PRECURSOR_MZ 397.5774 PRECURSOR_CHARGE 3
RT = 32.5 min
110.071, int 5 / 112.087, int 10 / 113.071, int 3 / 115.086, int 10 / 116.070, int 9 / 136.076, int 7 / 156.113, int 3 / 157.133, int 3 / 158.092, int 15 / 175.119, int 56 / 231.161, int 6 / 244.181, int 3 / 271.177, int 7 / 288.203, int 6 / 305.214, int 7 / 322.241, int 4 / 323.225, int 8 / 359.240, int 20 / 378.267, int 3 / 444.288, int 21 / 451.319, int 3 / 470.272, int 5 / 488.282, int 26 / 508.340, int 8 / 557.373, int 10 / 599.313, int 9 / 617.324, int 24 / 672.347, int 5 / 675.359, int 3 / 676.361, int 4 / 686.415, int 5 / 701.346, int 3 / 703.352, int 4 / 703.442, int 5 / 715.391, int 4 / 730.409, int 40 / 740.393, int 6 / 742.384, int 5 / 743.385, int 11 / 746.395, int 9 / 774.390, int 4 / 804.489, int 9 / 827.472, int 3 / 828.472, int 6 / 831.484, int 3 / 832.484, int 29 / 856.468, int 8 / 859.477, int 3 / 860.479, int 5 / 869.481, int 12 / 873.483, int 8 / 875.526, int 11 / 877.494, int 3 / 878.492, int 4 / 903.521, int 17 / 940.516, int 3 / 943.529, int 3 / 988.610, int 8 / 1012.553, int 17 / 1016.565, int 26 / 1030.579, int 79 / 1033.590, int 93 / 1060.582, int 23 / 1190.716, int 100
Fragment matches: 112.087 [imm R-NH3] | 158.092 [y1-NH3] | 175.119 [y1] | 231.161 [b1^2] | 271.177 [y2-NH3] | 288.203 [y2] | 305.214 [cleaved tag] | 359.240 [y3] | 470.272 [y4-H2O] | 488.282 [y4] | 557.373 [b2-NH3] | 599.313 [y5-H2O] | 617.324 [y5] | 686.415 [b3-NH3] | 703.442 [b3] | 730.409 [y6] | 804.489 [a4] | 832.484 [b4] | 875.526 [a5] | 903.521 [b5] | 1190.716 [precursor]
Peptide: [TMTpro]-RLEEALR
Match confidence: 95%
Alternative assignments: [TMTpro]-RLEEAIR (confidence 5%)
Calculated mass: 1189.7104 Da | Precursor error: +0.0 ppm | Backbone bonds with an ion: 6 of 6 | Neutral mass: 1189.710 Da | Residues the ladder does not order: none

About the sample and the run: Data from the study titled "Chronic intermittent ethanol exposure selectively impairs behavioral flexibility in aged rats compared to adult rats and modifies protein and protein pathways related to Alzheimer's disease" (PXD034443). The sample is from Rattus norvegicus. The proteins had been digested by trypsin. Acquired on Q Exactive HF.